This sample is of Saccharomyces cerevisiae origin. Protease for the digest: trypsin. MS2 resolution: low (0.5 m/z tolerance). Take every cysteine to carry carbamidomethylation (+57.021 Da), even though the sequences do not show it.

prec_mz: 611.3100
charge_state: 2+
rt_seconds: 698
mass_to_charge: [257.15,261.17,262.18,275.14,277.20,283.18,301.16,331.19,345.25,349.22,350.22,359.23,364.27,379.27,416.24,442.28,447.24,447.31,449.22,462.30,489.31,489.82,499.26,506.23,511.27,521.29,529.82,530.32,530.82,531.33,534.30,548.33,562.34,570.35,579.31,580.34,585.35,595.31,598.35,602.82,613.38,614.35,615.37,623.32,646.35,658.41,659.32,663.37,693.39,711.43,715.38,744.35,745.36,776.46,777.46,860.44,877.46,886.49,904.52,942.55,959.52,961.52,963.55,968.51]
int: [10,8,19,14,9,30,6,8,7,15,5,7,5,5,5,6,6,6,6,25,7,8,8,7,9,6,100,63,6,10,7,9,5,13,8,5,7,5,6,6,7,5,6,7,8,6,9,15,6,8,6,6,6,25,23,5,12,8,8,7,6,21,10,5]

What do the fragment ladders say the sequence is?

The precursor appears at m/z 611.3100 with charge 2+; its neutral mass is 1220.605 Da.

Beginning at water plus a proton (19.018), read the y ions from the C-terminus:
y2 262.18: +243.16 = perhaps D + K/Q, or E + N, or G + W, or R + S (order unknown)
y3 349.22: +87.04 = S
y4 462.30: +113.08 = L/I
y6 663.37: +201.07 = perhaps N + S (order unknown)
y7 776.46: +113.09 = L/I
y8 904.52: +128.06 = K/Q
y9 961.52: +57.00 = G
Taking the last y ion from MH+ leaves 260.09 = perhaps E + M, or F + L/I, or L/I + M(+15.99), or P + Y (order unknown)

In the b series, reading runs from the N-terminus and begins at a proton (1.007):
b2 261.17: +260.16 = perhaps E + M, or F + L/I, or L/I + M(+15.99), or P + Y (order unknown)
b 646.35: +385.18 = an unread stretch

The complement of y 663.37 lies 87.10 from b 646.35: S
The complement of y 462.30 lies 113.97 from b 646.35: N

From these steps alone: (260.16 Da)G(K/Q)LSNLS(243.16 Da). Each L may be isoleucine.

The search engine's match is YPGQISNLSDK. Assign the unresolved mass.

The gap of 260.16 is YP, calculated 260.116.
The gap of 243.16 is DK, calculated 243.122.
Calculated mass 1220.604 Da; observed 1220.605 Da.

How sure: secure
Peak identities: b2 261.17, y2 262.18, y3-H2O 331.19, y3 349.22, y4 462.30, y10 2+ 529.82, b6 646.35, y6 663.37, y7 776.46, y8-H2O 886.49, y8 904.52, b9-H2O 942.55, y9 961.52